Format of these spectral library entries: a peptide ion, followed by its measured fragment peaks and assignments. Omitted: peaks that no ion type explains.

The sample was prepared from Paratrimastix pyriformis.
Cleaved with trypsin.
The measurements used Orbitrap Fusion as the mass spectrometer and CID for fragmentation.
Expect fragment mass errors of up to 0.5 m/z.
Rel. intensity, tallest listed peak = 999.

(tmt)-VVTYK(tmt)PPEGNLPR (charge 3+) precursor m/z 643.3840
525.5 999 (b5++) / 879.4 525 (y8) / 800.8 455 (y12++) / 687.2 441 (b8++) / 622.9 323 (b7++) /
556.3 290 (y5) / 829.1 266 (b11++) / 880.5 248 (y8 13C) / 751.2 223 (y11++) / 772.9 193 (b10++) /
637.6 134 (prec-H2O+++) / 329.3 132 (b1) / 619.2 100 (y9++) / 511.2 95 (b3-H2O) / 428.3 89 (b2) /
557.3 89 (y5 13C) / 782.4 79 (y7) / 877.4 79 (b12++) / 440.2 70 (y8++) / 700.6 65 (y10++) /
301.2 65 (a1) / 529.4 57 (b3) / 574.0 54 (b6++) / 1049.7 51 (b5) / 255.2 48 (y2-NH3)
Confidence: 99%

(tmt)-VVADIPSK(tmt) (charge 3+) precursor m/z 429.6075
280.8 999 (y3++) / 727.6 584 (b5) / 614.3 248 (b4) / 560.3 235 (y3) / 364.3 209 (b5++) /
463.4 98 (y2) / 328.5 88 (y4-H2O++) / 412.9 61 (b6++) / 615.4 42 (b4 13C) / 376.3 27 (y1) /
561.5 22 (y3 13C)
Confidence: 99%